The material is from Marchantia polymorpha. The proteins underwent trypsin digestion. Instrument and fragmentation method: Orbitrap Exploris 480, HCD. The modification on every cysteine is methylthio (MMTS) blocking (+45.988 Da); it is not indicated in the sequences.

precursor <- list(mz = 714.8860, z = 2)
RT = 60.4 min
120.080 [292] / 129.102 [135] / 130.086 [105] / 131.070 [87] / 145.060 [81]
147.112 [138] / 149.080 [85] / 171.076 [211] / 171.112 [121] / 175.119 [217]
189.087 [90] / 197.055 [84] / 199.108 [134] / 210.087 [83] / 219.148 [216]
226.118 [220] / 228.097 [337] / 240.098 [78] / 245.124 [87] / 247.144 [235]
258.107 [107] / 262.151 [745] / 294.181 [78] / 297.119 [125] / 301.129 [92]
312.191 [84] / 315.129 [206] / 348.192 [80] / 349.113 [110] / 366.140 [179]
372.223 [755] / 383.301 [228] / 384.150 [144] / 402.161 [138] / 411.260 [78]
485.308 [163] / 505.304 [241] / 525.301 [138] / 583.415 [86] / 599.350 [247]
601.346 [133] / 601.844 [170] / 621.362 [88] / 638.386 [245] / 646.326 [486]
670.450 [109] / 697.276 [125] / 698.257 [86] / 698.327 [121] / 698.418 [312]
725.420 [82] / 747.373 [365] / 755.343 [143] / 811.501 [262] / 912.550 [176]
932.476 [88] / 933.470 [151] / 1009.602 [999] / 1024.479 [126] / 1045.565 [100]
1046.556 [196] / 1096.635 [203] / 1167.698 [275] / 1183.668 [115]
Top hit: GSTSSPTLVNLPQK (0.99)
PTMs: none
Chemical formula: C61H105N17O22
Precursor mass error: -3.2 ppm
Matched intensity: 43%
Protein match: Uncharacterized protein (AXG93_4888s1070, A0A176VH96)
Position in protein: 252-265
Measured neutral mass: 1427.757 Da
Order not shown by the fragments: G1-S2, P12-Q13
Fragment annotation: y9 1009.602, y3 372.223, b3-H2O 228.097, y6 698.418, y7 811.501, y5 599.350, internal PTLVNL 638.386, y9++ 505.304, b4-H2O 315.129, y10 1096.635, y8 912.550, y4 485.308, b5-H2O 402.161, internal PTLVN 525.301, y1 147.112, y1-H2O 129.102, y11 1183.668, y1-NH3 130.086, internal PTL 312.191, b2 145.060, internal PTLV 411.260, internal PTL-H2O 294.181